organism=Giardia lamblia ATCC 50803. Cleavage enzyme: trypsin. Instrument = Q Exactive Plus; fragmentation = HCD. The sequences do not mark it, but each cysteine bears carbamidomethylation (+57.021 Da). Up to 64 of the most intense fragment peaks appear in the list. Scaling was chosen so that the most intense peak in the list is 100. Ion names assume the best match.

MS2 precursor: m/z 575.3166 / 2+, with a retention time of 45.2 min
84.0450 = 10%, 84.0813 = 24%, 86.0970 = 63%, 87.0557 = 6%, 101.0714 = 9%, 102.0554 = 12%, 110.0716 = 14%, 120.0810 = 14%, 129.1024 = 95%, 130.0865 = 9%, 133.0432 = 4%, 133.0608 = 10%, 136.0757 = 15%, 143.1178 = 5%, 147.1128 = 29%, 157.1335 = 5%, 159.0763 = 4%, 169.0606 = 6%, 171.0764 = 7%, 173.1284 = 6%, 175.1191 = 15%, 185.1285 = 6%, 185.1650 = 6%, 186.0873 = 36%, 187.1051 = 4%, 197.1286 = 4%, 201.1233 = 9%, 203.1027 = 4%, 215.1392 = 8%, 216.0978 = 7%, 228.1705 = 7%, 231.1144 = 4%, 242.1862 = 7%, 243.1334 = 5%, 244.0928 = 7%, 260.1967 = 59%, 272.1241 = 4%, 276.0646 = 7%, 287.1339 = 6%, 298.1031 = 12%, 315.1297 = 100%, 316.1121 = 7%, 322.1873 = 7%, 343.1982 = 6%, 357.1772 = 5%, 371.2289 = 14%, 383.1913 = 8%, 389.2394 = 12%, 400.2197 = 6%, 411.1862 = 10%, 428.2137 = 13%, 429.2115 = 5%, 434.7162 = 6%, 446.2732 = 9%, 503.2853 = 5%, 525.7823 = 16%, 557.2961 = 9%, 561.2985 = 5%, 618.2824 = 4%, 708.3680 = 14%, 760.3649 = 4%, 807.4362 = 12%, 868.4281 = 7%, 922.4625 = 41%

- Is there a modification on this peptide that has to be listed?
  No modification to report.

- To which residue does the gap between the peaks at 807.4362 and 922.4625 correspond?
  The difference is 115.0263, which corresponds to aspartate (D), residue mass 115.0269.

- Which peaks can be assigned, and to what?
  {"175.1191": "y1+", "446.2732": "y4+", "561.2985": "y5+", "708.3680": "y6+", "807.4362": "y7+", "922.4625": "y8+", "525.7823": "y9++", "228.1705": "b2+", "343.1982": "b3+", "84.0813": "immonium K-NH3", "86.0970": "immonium L/I", "120.0810": "immonium F"}

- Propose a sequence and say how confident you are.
  VKDVFDSAIR - firm, 99%

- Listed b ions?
  b2 and b3.

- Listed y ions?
  y1, y4, y5, y6, y7, y8 and y9.

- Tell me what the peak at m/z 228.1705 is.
  m/z 228.1705 is identified as b2+, representing the first 2 residues (VK), charge 1+.

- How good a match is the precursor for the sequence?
  Theoretical m/z 575.3168; mass error -0.3 ppm.